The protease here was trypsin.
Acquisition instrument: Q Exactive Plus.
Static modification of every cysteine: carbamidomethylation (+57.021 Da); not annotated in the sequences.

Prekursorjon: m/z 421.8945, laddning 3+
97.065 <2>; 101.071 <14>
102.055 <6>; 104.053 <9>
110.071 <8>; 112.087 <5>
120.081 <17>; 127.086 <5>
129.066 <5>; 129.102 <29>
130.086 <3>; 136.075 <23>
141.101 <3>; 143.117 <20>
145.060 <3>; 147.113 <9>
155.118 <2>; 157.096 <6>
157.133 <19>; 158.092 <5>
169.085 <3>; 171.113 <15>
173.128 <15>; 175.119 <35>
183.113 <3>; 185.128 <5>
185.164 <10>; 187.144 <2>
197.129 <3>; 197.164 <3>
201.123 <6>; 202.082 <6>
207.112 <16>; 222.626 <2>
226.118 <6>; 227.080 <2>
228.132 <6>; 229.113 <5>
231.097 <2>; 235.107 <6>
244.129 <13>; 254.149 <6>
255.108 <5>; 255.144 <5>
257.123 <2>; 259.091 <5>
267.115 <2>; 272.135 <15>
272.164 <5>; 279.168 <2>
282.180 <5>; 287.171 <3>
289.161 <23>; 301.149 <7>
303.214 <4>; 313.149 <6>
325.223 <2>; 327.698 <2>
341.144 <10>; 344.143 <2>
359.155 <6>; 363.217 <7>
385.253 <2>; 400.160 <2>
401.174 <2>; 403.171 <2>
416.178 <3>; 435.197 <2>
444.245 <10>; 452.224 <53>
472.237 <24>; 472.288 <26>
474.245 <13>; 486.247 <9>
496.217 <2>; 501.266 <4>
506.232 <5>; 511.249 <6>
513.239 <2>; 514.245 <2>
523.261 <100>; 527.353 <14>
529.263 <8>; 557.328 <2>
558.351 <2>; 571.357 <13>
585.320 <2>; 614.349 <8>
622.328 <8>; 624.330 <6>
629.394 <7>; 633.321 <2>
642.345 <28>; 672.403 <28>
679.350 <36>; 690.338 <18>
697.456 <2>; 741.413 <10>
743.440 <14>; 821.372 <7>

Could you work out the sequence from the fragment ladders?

The neutral mass is 1262.662 Da for the 3+ precursor at m/z 421.8945.

y ions read from the C-terminal end; the starting point is water plus a proton (19.018):
y1 175.119: +156.101 = R
y2 289.161: +114.042 = N
y3 452.224: +163.063 = Y
y4 523.261: +71.037 = A
y5 622.328: +99.067 = V
y6 679.350: +57.022 = G
Last y ion to whole peptide (MH+): 584.32 = a stretch of undetermined residues

b series, read from the N-terminus, starting from a proton (1.007):
b2 244.129: +243.122 = a gap that fits D + K, or R + S (order open)
b3 359.155: +115.026 = D
b4 472.237: +113.082 = L/I
b5 585.320: +113.083 = L/I
b6 642.345: +57.025 = G
b7 741.413: +99.068 = V

So far the sequence reads [243.122]DLLGVAYNR, with masses in place of the unread parts. Leu and Ile weigh the same, so both are written L.

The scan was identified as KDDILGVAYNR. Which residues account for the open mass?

Gap 243.122 -> KD (243.122)
Its calculated mass is 1262.662 Da, and the precursor gives 1262.662.

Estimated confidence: secure, 99%
Assignments: 175.119 y1; 289.161 y2; 452.224 y3; 523.261 y4; 622.328 y5; 679.350 y6; 244.129 b2; 359.155 b3; 472.237 b4; 585.320 b5; 642.345 b6; 741.413 b7; 158.092 y1-NH3; 272.135 y2-NH3; 435.197 y3-NH3; 506.232 y4-NH3; 226.118 b2-H2O; 341.144 b3-H2O; 624.330 b6-H2O; 444.245 a4; 557.328 a5; 614.349 a6; 129.102 internal GV-CO; 143.117 internal LG-CO; 157.096 internal GV; 171.113 internal LG; 207.112 internal AY-CO; 228.132 internal GVA; 235.107 internal AY; 344.143 internal DDI; 112.087 immonium R-NH3; 136.075 immonium Y